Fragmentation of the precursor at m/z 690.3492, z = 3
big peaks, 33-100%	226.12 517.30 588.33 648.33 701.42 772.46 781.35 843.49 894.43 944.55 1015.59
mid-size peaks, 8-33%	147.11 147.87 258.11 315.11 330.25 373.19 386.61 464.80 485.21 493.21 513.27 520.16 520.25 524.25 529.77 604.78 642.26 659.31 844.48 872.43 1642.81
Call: EGHSIEQLC(+57.02)ATAALAGEAIK
Est. probability: 0.50
Alternatives: EGHSLEQLC(+57.02)ATAALAGEAIK (prob. 0.50)
Ion assignments, assuming the first: 147.11 [y1 +K], 517.30 [y5], 588.33 [y6 +A], 701.42 [y7 +L], 772.46 [y8 +A], 843.49 [y9 +A], 944.55 [y10 +T], 1015.59 [y11 +A], 524.25 [b5], 781.35 [b7 +EQ], 894.43 [b8 +L], 604.78 [b11-18(2+)], 258.11 [internal EQ]

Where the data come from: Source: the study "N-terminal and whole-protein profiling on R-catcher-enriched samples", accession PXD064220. Sample conditions: organism: Homo sapiens; material: cell line lysate, R-catcher-enriched proteins; treatment: R-catcher pull-down (N-terminal arginylation binder); extract: whole-protein tryptic digest, high-pH RPLC fractionated; fraction: high-pH fraction 06. Protein digestion was performed with trypsin. Acquisition details: instrument Q Exactive, fragmentation HCD.